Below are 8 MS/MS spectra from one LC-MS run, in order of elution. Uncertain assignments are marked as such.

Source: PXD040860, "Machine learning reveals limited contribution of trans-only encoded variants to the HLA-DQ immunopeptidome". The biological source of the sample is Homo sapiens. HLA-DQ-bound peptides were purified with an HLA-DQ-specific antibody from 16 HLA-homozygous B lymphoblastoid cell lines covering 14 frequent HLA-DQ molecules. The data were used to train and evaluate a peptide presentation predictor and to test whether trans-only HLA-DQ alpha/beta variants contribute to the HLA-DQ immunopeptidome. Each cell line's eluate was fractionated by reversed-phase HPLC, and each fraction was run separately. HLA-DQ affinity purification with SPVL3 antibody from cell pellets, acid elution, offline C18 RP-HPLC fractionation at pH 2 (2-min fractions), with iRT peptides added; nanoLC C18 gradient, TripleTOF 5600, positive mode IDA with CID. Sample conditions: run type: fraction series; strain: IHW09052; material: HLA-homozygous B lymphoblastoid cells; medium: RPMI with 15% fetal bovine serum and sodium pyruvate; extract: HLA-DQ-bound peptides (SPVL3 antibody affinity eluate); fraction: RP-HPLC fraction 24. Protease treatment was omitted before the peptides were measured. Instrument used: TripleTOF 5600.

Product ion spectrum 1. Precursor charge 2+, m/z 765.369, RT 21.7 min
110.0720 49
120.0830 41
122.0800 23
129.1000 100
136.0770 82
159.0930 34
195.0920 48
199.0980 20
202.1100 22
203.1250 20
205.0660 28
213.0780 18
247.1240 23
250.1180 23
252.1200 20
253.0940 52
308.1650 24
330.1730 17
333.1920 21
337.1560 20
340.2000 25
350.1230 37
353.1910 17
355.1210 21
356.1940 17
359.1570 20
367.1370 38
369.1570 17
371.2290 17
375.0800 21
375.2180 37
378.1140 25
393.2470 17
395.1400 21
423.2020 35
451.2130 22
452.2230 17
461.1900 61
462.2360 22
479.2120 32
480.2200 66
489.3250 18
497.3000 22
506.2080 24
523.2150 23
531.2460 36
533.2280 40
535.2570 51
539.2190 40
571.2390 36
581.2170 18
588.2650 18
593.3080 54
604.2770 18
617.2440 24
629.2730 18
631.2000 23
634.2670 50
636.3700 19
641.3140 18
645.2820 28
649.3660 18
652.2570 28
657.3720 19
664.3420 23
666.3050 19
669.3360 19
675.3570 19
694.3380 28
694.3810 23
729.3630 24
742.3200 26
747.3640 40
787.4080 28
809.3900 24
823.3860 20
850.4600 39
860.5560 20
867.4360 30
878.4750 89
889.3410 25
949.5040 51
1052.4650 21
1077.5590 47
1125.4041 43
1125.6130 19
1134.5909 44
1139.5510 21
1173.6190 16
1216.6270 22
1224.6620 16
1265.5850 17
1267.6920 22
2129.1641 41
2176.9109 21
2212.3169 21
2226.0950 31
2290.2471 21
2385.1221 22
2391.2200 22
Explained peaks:
- 581.2170: y5
- 652.2570: y6 +A
- 253.0940: b2 +DH
- 367.1370: b4 +GG
- 480.2200: b5 +I
- 593.3080: b6 +I
- 694.3380: b7 +T
- 878.4750: b9 +AI
- 949.5040: b10 +A
- 1077.5590: b11 +Q
- 1134.5909: b12 +G
- 641.3140: b13^2 +M(+15.99)
- 588.2650: y6-64
- 747.3640: b8-18
- 452.2230: a5
- 110.0720: imm. H
Rank 1: DHGGIITAIAQGM(+15.99)ET (confidence 99%)
Formula: C63H104N18O24S
Bonds covered: 10 of 14
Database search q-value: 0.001
Order taken from the database: D1-H2, A8-I9, E14-T15

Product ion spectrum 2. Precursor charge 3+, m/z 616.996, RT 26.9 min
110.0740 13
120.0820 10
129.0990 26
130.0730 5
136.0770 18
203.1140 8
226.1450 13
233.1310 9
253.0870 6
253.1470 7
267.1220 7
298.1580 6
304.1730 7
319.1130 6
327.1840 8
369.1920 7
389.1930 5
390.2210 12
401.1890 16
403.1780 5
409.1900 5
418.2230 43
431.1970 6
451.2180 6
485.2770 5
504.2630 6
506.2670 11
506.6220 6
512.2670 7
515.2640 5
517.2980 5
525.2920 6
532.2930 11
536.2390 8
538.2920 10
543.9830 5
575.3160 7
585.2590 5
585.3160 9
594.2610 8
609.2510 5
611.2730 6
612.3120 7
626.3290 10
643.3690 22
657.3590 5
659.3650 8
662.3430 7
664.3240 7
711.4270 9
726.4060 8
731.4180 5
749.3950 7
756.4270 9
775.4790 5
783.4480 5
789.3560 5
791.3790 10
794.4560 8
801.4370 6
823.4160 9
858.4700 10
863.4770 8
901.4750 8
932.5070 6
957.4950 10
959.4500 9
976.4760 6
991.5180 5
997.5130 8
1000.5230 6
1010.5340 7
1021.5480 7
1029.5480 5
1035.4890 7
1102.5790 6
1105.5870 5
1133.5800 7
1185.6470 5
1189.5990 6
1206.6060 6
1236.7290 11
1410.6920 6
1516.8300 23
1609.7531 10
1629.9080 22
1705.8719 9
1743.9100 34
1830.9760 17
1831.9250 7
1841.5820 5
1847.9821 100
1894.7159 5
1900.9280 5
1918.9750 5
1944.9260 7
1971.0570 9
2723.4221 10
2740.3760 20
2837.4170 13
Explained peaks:
- 585.2590: y5
- 1105.5870: y9
- 1206.6060: y10 +T
- 304.1730: b2 +RF
- 418.2230: b3 +N
- 515.2640: b4 +P
- 643.3690: b5 +K
- 1516.8300: b12
- 1629.9080: b13 +I
- 1743.9100: b14 +N
- 1189.5990: y10-17
- 401.1890: b3-17
- 626.3290: b5-17
- 726.4060: b6-18
- 863.4770: b14-18^2
- 390.2210: a3
- 110.0740: imm. H
- 120.0820: imm. F
Rank 1: RFNPKTFFILHDINS (confidence 99%)
Formula: C87H129N23O22
Bonds covered: 9 of 14
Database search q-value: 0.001
Order taken from the database: R1-F2, F7-L10, H11-D12

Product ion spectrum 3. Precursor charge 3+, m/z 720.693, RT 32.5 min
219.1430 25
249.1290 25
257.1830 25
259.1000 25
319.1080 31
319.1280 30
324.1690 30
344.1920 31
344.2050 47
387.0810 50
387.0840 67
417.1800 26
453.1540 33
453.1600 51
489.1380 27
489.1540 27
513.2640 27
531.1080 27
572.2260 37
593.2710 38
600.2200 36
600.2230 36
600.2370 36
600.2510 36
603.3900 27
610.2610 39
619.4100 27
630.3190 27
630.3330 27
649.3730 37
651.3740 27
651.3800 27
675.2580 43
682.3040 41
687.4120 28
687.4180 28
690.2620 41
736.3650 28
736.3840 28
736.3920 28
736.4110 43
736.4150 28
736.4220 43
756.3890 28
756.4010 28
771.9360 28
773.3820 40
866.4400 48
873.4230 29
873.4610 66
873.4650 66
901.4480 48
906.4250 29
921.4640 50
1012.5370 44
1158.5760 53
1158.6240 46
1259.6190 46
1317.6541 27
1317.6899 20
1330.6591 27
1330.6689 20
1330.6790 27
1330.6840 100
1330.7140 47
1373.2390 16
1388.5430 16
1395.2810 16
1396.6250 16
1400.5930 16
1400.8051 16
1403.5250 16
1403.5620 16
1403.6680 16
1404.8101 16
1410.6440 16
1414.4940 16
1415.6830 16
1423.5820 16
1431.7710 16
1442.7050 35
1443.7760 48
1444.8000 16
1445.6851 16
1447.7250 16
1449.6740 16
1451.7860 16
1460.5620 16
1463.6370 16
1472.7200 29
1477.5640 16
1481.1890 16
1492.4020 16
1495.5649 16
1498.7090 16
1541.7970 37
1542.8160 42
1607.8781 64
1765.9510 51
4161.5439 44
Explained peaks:
- 649.3730: y5
- 736.3920: y6 +S
- 873.4610: y7 +H
- 1158.5760: y10 +GEV
- 1259.6190: y11 +T
- 630.3190: y11^2
- 1330.6790: y12 +A
- 1443.7760: y13 +I
- 1542.8160: y14 +V
- 901.4480: b8
- 453.1600: b4-18
- 600.2370: b5-18
Rank 1: EPEDFVIATGEVHSVREFV (confidence 90%)
Formula: C97H146N24O32
Bonds covered: 8 of 18
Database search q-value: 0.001
Order taken from the database: E1-F5, G10-V12, V15-V19

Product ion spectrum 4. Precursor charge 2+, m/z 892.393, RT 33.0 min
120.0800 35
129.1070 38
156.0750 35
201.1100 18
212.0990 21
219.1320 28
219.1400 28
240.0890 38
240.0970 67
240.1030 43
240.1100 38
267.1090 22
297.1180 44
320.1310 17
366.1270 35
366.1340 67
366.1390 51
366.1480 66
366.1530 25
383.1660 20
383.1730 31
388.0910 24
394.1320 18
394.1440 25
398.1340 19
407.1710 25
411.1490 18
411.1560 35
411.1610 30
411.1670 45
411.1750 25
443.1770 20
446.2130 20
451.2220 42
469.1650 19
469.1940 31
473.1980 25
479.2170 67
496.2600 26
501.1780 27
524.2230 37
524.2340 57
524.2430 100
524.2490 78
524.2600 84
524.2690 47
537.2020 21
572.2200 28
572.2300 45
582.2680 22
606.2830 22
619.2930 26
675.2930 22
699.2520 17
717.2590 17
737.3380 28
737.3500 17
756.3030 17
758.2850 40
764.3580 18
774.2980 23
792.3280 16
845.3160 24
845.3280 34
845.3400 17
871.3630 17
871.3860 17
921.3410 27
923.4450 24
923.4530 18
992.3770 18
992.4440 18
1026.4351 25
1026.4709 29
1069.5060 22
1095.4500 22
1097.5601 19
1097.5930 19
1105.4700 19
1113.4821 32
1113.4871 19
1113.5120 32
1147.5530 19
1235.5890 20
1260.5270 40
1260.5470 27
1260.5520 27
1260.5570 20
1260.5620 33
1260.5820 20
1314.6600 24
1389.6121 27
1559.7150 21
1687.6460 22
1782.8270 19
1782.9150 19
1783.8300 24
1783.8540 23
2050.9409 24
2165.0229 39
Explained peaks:
- 156.0750: y1 +H
- 737.3380: y6
- 923.4450: y8 +SV
- 1026.4351: y9 +C
- 1113.4821: y10 +S
- 1260.5520: y11 +F
- 240.0970: b2 +(-17.03)-QQ
- 297.1180: b3 +G
- 411.1610: b4 +N
- 524.2490: b5 +I
- 451.2220: y4-18
- 1095.4500: y10-18
- 394.1320: b4-17
- 212.0990: a2
- 383.1660: a4
- 120.0800: imm. F
Rank 1: (-17.03)-QQGNIFSCSVMHEALH (confidence 90%)
Formula: C76H114N22O24S2
Bonds covered: 9 of 15
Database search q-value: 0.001
Order taken from the database: Q1-Q2, S9-V10, M11-L15

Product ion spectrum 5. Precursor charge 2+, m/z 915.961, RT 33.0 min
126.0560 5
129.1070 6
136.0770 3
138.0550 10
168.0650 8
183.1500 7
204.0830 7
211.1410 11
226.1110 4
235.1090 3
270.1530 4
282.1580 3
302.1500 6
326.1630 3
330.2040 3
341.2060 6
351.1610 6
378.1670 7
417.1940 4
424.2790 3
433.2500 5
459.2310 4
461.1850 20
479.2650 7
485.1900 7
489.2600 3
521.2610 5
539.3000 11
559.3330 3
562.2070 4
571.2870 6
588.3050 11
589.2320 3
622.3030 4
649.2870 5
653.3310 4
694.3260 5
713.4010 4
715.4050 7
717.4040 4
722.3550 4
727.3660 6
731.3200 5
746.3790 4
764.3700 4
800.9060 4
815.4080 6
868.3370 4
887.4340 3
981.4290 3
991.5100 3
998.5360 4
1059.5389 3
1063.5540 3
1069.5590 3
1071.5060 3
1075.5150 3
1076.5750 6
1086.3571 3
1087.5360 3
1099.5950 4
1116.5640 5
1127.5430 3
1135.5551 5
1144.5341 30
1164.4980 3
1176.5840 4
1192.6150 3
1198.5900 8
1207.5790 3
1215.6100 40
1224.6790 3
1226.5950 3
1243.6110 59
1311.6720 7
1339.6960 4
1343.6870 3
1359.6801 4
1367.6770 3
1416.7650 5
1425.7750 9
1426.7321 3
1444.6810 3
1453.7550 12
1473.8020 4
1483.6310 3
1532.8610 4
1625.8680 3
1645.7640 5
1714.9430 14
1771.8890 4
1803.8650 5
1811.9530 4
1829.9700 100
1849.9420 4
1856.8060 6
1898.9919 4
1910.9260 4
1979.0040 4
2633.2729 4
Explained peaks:
- 378.1670: y3 +FPD
- 588.3050: y5 +PL
- 539.3000: b5
- 815.4080: b7 +FE
- 1087.5360: b10 +GTN
- 1144.5341: b11 +G
- 1243.6110: b12 +V
- 622.3030: b12^2
- 1453.7550: b14 +PL
- 727.3660: b14^2
- 800.9060: b15^2 +F
- 1127.5430: y11-18
- 1226.5950: b12-17
- 1215.6100: a12
Rank 1: RPAVDFEGTNGVPLFPD (confidence 80%)

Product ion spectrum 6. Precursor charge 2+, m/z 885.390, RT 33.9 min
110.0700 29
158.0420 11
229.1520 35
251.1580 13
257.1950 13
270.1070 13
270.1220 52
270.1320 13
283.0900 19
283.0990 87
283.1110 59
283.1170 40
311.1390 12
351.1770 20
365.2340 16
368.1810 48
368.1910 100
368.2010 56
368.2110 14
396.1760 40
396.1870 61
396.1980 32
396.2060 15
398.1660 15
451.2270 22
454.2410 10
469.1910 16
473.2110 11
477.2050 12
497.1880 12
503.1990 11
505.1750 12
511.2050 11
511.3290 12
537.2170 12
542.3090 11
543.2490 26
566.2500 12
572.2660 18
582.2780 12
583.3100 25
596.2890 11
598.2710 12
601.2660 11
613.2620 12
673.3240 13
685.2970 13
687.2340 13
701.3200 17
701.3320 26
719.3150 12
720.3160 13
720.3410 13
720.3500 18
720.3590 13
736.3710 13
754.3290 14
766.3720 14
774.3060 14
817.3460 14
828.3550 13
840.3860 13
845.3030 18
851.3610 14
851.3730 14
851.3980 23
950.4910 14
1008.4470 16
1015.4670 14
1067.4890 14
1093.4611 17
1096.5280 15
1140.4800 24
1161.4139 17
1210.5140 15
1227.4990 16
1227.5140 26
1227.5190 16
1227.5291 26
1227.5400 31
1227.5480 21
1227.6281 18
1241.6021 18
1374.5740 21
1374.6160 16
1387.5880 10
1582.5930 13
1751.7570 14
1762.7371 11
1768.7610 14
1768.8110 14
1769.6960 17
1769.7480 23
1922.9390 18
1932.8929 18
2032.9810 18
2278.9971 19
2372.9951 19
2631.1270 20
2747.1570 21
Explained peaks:
- 270.1220: y2 +HN
- 454.2410: y4 +AL
- 720.3410: y6 +HE
- 851.3730: y7 +M
- 1140.4800: y10 +CSV
- 1227.5291: y11 +S
- 1374.5740: y12 +F
- 283.0990: b3 +(-17.03)-QGN
- 396.1870: b4 +I
- 543.2490: b5 +F
- 1387.5880: b13
- 566.2500: y5-17
- 1210.5140: y11-17
- 613.2620: b6-17
- 685.2970: b13-18^2
- 368.1910: a4
- 451.2270: int. HEAL
- 110.0700: imm. H
Rank 1: (-17.03)-QGNIFSCSVMHEALHN (confidence 99%)
Formula: C75H112N22O24S2
Bonds covered: 9 of 15
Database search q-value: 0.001
Order taken from the database: Q1-N3, C7-V9, H11-E12, H15-N16

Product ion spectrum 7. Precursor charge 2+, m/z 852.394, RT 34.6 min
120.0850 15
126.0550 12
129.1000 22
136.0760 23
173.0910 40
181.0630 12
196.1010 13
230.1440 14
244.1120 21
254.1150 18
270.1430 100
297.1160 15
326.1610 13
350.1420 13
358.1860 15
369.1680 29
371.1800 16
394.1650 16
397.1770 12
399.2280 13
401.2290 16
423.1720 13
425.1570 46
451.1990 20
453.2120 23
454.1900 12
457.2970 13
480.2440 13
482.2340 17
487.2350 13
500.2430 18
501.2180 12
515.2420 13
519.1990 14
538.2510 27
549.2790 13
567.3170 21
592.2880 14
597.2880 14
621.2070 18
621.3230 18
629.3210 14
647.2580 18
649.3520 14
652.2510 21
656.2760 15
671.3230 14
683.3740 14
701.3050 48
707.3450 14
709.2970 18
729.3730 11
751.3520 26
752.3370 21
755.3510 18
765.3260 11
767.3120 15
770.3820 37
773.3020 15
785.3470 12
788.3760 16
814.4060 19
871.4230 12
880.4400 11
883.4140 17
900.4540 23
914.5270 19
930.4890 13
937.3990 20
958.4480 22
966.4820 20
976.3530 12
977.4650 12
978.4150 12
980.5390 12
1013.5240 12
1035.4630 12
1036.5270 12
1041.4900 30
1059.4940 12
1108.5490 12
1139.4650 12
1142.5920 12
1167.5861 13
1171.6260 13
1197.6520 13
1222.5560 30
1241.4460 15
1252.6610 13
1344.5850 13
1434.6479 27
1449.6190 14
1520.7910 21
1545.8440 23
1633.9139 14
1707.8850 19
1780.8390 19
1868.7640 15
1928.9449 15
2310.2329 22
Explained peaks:
- 173.0910: y2 +PG
- 270.1430: y3 +P
- 482.2340: y5 +PD
- 425.1570: b3 +(+42.01)-MHN
- 538.2510: b4 +L
- 701.3050: b5 +Y
- 1059.4940: b9
- 1222.5560: b10 +Y
- 1434.6479: b12 +PD
- 785.3470: y8-18
- 883.4140: b7-18
- 1041.4900: b9-18
- 709.2970: b12-17^2
- 136.0760: imm. Y
Rank 1: (+42.01)-MHNLYSITGYPDPPG (confidence 98%)
Formula: C77H110N18O24S
Bonds covered: 7 of 14
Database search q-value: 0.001
Order taken from the database: M1-N3, S6-G9, P11-D12, P14-G15

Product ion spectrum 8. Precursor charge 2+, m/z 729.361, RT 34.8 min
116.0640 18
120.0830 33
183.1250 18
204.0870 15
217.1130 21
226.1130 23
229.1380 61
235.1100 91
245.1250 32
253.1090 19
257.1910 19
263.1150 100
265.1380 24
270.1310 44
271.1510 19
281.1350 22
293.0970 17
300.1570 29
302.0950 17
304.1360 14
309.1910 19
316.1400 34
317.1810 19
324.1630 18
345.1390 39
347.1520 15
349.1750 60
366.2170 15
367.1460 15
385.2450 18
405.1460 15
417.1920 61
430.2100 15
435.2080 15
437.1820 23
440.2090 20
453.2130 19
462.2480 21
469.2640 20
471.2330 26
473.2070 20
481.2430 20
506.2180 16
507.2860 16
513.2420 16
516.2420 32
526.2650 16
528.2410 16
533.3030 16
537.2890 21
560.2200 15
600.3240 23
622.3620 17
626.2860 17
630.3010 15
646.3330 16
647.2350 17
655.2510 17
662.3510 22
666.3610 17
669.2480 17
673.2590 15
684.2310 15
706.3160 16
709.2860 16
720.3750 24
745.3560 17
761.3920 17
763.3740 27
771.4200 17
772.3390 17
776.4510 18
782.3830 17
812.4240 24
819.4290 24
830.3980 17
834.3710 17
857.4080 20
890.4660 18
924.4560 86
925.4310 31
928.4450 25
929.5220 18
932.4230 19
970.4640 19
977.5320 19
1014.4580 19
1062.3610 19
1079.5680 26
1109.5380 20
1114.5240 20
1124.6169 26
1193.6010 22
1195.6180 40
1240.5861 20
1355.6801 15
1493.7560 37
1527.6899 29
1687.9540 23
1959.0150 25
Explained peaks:
- 349.1750: y3 +KDS
- 462.2480: y4 +I
- 533.3030: y5 +A
- 761.3920: y7 +VE
- 924.4560: y8 +Y
- 1195.6180: y11 +ATV
- 925.4310: b8
- 1109.5380: b10 +AI
- 516.2420: b5-18
- 235.1100: a2
- 120.0830: imm. F
Rank 1: DFATVYVEAIKDS (confidence 45%)